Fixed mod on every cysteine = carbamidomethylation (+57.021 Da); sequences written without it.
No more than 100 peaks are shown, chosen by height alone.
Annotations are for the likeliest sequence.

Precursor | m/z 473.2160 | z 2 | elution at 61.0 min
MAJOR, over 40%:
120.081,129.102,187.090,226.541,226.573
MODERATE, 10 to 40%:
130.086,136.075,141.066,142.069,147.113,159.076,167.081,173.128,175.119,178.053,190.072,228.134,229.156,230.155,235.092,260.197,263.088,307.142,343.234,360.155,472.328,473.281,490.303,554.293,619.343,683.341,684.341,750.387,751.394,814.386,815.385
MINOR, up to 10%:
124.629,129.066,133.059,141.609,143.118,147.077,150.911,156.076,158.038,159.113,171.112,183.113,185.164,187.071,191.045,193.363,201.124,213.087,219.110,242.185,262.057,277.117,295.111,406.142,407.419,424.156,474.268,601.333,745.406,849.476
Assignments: 147.113 y1+, 260.197 y2+, 554.293 y4+, 683.341 y5+, 814.386 y6+, 263.088 b2+, 129.102 y1-H2O+, 130.086 y1-NH3+, 242.185 y2-H2O+, 343.234 y3-CH4SO+, 490.303 y4-CH4SO+, 619.343 y5-CH4SO+, 750.387 y6-CH4SO+, 235.092 a2+, 406.142 internal EFM[Oxidation]-H2O, 424.156 internal EFM[Oxidation], 120.081 immonium F, 684.341 y5+ isotope, 751.394 y6-CH4SO+ isotope, 815.385 y6+ isotope
ID: MMEFM[Oxidation]LK (confidence 99%)
Chemical formula: C41H68N8O11S3
Bonds covered: 5 of 6
Protein match: Aspartate 1-decarboxylase (panD, A0ABX5QRT4)
Measured neutral mass: 944.417 Da

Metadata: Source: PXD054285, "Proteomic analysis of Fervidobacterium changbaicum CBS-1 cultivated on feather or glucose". Derived from Fervidobacterium changbaicum. Experimental condition: strain: CBS-1; genome: CP026721. Proteolysis: trypsin. The experiment used Orbitrap Exploris 480 as its mass spectrometer.